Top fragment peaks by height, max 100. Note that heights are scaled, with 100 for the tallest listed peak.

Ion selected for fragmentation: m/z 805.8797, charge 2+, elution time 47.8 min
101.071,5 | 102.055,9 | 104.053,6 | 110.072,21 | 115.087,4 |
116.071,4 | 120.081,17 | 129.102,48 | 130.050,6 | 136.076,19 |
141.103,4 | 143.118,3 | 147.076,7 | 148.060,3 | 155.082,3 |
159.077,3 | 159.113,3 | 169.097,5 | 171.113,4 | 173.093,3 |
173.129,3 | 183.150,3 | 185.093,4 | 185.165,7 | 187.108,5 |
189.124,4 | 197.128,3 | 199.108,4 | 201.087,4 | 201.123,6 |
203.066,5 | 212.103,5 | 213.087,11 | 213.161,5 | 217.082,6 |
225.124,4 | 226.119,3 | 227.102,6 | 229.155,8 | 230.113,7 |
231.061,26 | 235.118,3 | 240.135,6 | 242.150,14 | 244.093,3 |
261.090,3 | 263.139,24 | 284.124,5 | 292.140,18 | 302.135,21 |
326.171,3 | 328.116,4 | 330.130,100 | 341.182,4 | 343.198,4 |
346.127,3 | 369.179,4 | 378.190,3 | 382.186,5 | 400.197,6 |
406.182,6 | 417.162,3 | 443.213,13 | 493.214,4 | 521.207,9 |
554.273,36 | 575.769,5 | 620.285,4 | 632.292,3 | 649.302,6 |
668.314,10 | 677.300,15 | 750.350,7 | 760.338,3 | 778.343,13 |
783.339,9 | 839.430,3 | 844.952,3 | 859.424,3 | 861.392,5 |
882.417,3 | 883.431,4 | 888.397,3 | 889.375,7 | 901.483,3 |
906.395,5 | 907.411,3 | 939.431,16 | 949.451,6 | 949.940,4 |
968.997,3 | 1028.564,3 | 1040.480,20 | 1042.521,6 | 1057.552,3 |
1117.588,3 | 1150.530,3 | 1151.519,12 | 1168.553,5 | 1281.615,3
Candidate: DDVIQTGVDNPGHPF
Match probability: 99%
PTMs: none
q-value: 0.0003
Source protein: creatine kinase (C7ASM1)
Residues whose order the peaks leave open: P11-G12, P14-F15
Ions assigned: 263.139 is y2+, 400.197 is y3+, 554.273 is y5+, 668.314 is y6+, 783.339 is y7+, 882.417 is y8+, 939.431 is y9+, 1040.480 is y10+, 1168.553 is y11+, 1281.615 is y12+, 231.061 is b2+, 330.130 is b3+, 443.213 is b4+, 382.186 is y3-H2O+, 1150.530 is y11-H2O+, 1151.519 is y11-NH3+, 575.769 is y11-H2O++, 203.066 is a2+, 302.135 is a3+, 155.082 is int(PG), 159.077 is int(TG), 185.165 is int(VI-CO), 212.103 is int(NP), 213.161 is int(VI), 230.113 is int(QT), 235.118 is int(HP), 242.150 is int(IQ), 292.140 is int(PGH), 343.198 is int(IQT), 406.182 is int(NPGH), 101.071 is immonium Q, 110.072 is immonium H, 120.081 is immonium F

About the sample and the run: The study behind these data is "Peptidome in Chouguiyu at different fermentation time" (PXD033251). The origin of the sample is Siniperca chuatsi. Sample details: material: fermented fish (Chouguiyu); treatment: spontaneous fermentation; time: 8 days fermentation; extract: peptide extract (0.01 M HCl, ethanol deproteinised). The peptides went into the measurement without being digested by a protease. For these measurements the instrument was Q Exactive HF and fragmentation was done by HCD.